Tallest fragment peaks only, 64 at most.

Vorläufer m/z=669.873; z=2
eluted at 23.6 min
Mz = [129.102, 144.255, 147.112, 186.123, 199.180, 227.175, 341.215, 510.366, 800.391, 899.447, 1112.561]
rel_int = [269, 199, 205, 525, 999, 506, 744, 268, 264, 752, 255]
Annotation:
129.102 y(1)-H2O
147.112 y(1)
186.123 y(2)-H2O
199.180 a(2)
227.175 b(2)
341.215 b(3)
800.391 y(7)
899.447 y(8)
1112.561 y(10)
Call: LINVVETHQTGK [90%]
Modifications: none
Elemental formula: C58H99N17O19
Calculated monoisotopic mass: 1337.7303 Da
Intensity explained: 91%
Protein match: UDP-N-acetylmuramoyl-L-alanyl-D-glutamate--L-lysine ligase (murE, Q04JL8)
Position in protein: 357-368
Organism: Streptococcus pneumoniae
Observed mass: 1337.731 Da
Stretches of unproven order: E6-G11

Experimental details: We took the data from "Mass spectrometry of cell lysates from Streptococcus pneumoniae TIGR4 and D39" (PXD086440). The study's record names Streptococcus pneumoniae TIGR4 and Streptococcus pneumoniae D39. Cell lysates of Streptococcus pneumoniae strains TIGR4, a TIGR4 prp deletion mutant and D39 were fractionated by size-exclusion chromatography to identify an unknown protease. Protein bands from SDS-PAGE of the collected fractions were excised and identified by LC-MS/MS. Digestion enzyme: trypsin. The spectra were recorded on Q Exactive HF.